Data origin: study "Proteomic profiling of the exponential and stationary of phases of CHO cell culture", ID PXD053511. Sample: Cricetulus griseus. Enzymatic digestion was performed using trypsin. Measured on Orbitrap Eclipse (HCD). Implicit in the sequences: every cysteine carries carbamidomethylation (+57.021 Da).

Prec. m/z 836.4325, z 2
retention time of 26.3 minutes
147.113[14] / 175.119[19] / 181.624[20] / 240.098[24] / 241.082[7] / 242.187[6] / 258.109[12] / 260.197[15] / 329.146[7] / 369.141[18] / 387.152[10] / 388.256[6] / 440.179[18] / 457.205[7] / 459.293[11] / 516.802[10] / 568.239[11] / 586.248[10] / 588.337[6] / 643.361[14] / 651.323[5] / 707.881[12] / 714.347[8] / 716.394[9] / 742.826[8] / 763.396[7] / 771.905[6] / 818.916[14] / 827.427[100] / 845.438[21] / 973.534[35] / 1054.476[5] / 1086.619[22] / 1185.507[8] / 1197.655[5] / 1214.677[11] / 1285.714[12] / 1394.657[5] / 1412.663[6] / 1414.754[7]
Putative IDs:
#1 EQEAQIKEQEAQIK, 99%
Elemental formula: C70H118N20O27 | Calculated mass: 1670.8475 Da | Precursor mass error: +1.7 ppm | Backbone bonds with an ion: 13 of 13 | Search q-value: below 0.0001 | Precursor neutral mass: 1670.850 Da | Order not fixed by the main ion series: none
Peak annotations:
827.427 → b7
973.534 → y8
240.098 → b2-H2O
1086.619 → y9
845.438 → y7
369.141 → b3-H2O
440.179 → b4-H2O
260.197 → y2
147.113 → y1
643.361 → y11^2+
707.881 → y12^2+
1285.714 → y11
258.109 → b2
568.239 → b5-H2O
459.293 → y4
1214.677 → y10
387.152 → b3
586.248 → b5
716.394 → y6
763.396 → y13-NH3^2+
329.146 → internal QEA
457.205 → internal QEAQ
1414.754 → y12
241.082 → b2-NH3
588.337 → y5
242.187 → y2-H2O
388.256 → y3
1412.663 → b12
771.905 → y13^2+
1197.655 → y10-NH3
1394.657 → b12-H2O